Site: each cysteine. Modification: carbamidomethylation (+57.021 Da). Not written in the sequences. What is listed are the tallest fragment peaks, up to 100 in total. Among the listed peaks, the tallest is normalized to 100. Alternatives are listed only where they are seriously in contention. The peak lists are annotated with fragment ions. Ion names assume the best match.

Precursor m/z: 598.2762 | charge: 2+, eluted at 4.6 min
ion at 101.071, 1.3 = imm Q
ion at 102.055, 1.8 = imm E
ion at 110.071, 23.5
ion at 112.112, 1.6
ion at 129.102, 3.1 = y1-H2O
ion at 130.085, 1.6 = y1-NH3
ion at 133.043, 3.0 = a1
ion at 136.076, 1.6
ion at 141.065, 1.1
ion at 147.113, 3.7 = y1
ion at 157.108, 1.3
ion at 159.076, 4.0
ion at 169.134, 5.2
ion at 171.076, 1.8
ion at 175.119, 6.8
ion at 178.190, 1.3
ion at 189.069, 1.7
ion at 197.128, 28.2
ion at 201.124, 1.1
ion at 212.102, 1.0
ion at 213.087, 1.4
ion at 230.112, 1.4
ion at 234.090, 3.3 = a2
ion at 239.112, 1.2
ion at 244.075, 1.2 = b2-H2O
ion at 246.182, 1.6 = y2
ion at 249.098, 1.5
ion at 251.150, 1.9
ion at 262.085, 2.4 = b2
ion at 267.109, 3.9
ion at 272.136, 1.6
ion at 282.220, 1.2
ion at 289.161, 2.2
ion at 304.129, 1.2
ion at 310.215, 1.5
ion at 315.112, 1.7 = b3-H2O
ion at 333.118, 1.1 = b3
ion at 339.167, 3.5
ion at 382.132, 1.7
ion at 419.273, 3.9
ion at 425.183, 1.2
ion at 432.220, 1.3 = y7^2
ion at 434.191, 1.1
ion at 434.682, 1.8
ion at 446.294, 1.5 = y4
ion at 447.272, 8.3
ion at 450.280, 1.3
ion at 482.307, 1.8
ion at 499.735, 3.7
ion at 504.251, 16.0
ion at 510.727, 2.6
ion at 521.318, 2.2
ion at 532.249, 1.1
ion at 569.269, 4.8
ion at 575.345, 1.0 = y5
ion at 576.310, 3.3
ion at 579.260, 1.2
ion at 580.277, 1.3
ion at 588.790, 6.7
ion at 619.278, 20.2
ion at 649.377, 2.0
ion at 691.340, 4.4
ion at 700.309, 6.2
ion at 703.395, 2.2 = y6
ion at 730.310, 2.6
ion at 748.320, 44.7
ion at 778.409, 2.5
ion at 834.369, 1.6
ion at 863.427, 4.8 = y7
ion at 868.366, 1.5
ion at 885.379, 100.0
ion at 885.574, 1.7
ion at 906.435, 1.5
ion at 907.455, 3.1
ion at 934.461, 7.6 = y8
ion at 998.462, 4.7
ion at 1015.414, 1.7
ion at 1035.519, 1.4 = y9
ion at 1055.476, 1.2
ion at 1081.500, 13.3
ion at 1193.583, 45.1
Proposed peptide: CTACQESIVK (90%)
Modifications: only the fixed ones; Formula: C47H82N14O18S2; Theoretical neutral mass: 1194.5373 Da; Backbone bonds with an ion: 8 of 9

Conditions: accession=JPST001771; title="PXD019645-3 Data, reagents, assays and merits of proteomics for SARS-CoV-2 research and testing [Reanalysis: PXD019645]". Recorded for this sample: material: cells. Protease: trypsin. The data come from Orbitrap Fusion Lumos.